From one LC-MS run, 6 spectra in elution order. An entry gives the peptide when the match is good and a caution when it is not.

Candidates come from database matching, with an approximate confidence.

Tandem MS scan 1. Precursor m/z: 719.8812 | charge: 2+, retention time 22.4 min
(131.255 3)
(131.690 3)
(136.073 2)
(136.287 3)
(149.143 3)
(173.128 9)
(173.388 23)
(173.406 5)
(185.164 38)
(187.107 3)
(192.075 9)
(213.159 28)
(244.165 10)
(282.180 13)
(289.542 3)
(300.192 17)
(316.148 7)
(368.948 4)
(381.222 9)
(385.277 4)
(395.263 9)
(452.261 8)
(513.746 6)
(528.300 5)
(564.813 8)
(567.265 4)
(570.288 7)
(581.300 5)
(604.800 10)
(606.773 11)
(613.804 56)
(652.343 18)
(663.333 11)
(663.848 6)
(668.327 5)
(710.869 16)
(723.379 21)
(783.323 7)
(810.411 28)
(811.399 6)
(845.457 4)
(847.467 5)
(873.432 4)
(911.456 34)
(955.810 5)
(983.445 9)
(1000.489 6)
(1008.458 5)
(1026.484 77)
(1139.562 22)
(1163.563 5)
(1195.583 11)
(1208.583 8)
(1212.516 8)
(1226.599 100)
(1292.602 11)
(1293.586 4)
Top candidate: IVSIDTSAAEAHPK (0.99)
Bond coverage: 12 of 13; Precursor neutral mass: 1437.748 Da
Identified fragments:
| m/z | ion |
|---|---|
| 185.16 | a2 |
| 187.11 | int VS |
| 213.16 | b2 |
| 244.17 | y2 |
| 282.18 | b3-H2O |
| 300.19 | b3 |
| 316.15 | int SID |
| 381.22 | y3 |
| 395.26 | b4-H2O |
| 452.26 | y4 |
| 513.75 | y10++ |
| 528.30 | b5 |
| 570.29 | y11++ |
| 581.30 | y5 |
| 604.80 | y12-H2O++ |
| 613.80 | y12++ |
| 652.34 | y6 |
| 663.33 | y13++ |
| 710.87 | prec-H2O++ |
| 723.38 | y7 |
| 810.41 | y8 |
| 911.46 | y9 |
| 1026.48 | y10 |
| 1139.56 | y11 |
| 1195.58 | b12 |
| 1208.58 | y12-H2O |
| 1226.60 | y12 |

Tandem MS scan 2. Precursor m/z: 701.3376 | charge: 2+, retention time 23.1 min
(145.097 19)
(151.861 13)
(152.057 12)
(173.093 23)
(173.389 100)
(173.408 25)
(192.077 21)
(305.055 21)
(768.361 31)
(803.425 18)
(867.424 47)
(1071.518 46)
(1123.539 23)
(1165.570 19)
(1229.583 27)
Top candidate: TASAGFVNM(ox)TATSK (0.90)
Bond coverage: 4 of 13; Precursor neutral mass: 1400.661 Da
Identified fragments:
| m/z | ion |
|---|---|
| 145.10 | a2 |
| 173.09 | b2 |
| 768.36 | y7 |
| 803.43 | y8-CH4SO |
| 867.42 | y8 |
| 1071.52 | y10 |
| 1229.58 | y12 |

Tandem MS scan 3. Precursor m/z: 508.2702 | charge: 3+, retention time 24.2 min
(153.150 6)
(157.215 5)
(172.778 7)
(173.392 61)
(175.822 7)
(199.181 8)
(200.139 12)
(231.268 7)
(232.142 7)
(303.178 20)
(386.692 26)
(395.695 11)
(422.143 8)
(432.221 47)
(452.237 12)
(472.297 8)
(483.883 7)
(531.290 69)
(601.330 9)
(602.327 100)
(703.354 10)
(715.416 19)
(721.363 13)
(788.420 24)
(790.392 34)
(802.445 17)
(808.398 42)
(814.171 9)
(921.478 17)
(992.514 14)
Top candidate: RFGGTTTSLAVEAGR (0.99)
Bond coverage: 7 of 14; Precursor neutral mass: 1521.789 Da
Identified fragments:
| m/z | ion |
|---|---|
| 232.14 | y2 |
| 303.18 | y3 |
| 395.70 | b8-H2O++ |
| 432.22 | y4 |
| 452.24 | b9-H2O++ |
| 531.29 | y5 |
| 602.33 | y6 |
| 703.35 | b7-H2O |
| 715.42 | y7 |
| 721.36 | b7 |
| 790.39 | b8-H2O |
| 802.45 | y8 |
| 808.40 | b8 |
| 921.48 | b9 |
| 992.51 | b10 |

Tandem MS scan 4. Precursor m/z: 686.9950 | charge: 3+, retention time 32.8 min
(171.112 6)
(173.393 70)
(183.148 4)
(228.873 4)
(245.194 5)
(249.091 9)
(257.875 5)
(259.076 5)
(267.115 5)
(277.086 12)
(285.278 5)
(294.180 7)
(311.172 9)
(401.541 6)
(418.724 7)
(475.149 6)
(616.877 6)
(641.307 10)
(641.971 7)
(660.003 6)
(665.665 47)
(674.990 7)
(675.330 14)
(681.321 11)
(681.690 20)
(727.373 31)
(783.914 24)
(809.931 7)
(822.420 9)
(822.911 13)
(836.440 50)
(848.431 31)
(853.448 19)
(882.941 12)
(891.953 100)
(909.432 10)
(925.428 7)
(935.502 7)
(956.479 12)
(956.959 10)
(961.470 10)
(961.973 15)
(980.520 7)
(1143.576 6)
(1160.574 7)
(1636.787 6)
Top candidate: M(ox)ESEIYRPLGLTDDEFK (0.90)
Bond coverage: 6 of 16; Precursor neutral mass: 2057.963 Da
Identified fragments:
| m/z | ion |
|---|---|
| 249.09 | a2 |
| 259.08 | b2-H2O |
| 277.09 | b2 |
| 294.18 | y2 |
| 475.15 | b4-H2O |
| 665.67 | prec-CH4SO+++ |
| 681.32 | prec-NH3+++ |
| 727.37 | y12++ |
| 783.91 | y13++ |
| 848.43 | y14++ |
| 882.94 | y15-H2O++ |
| 891.95 | y15++ |
| 956.48 | y16++ |

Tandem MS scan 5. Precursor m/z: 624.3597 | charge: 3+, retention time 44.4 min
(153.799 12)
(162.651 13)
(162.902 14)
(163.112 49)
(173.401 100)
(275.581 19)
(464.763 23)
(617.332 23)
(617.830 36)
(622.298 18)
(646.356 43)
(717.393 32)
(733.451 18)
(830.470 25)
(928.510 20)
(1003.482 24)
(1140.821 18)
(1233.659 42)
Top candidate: FASTPPTILLLAGLQGSGK (0.60)
Precursor neutral mass: 1870.057 Da
Identified fragments:
| m/z | ion |
|---|---|
| 646.36 | y7 |
| 717.39 | y8 |
| 830.47 | y9 |
| 928.51 | b9 |

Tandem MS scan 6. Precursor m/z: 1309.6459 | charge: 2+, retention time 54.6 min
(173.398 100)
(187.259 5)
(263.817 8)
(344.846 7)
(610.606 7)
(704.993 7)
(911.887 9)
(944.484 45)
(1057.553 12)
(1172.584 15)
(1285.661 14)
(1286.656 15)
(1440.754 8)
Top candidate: GAYELLEDAEEILDLPVGATTQDR (0.60)
Precursor neutral mass: 2617.277 Da
Identified fragments:
| m/z | ion |
|---|---|
| 944.48 | y9 |
| 1057.55 | y10 |
| 1172.58 | y11 |
| 1285.66 | y12 |
| 1286.66 | y12 13C |

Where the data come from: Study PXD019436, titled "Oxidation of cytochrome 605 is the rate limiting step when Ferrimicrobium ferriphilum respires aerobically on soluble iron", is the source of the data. This sample is of Ferrimicrobium acidiphilum DSM 19497 origin. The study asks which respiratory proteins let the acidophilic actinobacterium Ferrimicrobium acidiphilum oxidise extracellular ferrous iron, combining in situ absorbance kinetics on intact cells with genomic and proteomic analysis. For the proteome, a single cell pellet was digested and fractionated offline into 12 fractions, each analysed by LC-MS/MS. The sample: run type: fraction series; strain: DSM 19497; material: cells; fraction: basic reverse phase fraction 08. Proteins were cut into peptides with trypsin. Instrument: Orbitrap Fusion (fragmentation by HCD).